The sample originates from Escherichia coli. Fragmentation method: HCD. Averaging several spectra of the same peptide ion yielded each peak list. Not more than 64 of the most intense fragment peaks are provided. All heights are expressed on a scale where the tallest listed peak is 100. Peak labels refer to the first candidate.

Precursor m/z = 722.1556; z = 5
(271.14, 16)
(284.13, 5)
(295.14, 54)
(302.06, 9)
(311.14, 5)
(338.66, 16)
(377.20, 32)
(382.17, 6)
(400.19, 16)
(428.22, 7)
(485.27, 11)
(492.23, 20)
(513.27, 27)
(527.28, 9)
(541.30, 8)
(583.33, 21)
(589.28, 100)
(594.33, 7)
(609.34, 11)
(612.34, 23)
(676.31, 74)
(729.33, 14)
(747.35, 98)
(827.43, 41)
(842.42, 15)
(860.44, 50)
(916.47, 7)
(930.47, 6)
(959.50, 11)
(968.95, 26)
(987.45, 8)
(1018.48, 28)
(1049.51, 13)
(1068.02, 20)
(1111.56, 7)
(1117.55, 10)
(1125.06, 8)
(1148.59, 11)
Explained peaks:
| m/z | ion |
|---|---|
| 377.20 | y(3) +AMR |
| 492.23 | y(4) +D |
| 589.28 | y(5) +P |
| 295.14 | y(5)^2 |
| 676.31 | y(6) +S |
| 338.66 | y(6)^2 |
| 747.35 | y(7) +A |
| 860.44 | y(8) +I |
| 271.14 | b(4) |
| 400.19 | b(5) +E |
| 513.27 | b(6) +L |
| 612.34 | b(7) +V |
| 729.33 | y(7)-18 |
| 842.42 | y(8)-18 |
| 382.17 | b(5)-18 |
| 594.33 | b(7)-18 |
| 485.27 | a(6) |
| 284.13 | internal PDA |
Peptide call: AAGAELVGMEDLAEQIKKGEMN(+0.98)FDVVIASPDAMR
ID confidence: probable, 90%
Calculated mass: 3605.7416 Da
Bonds covered: 10 of 33
Residues the ladder does not order: A1-A4, G8-V26, A32-R34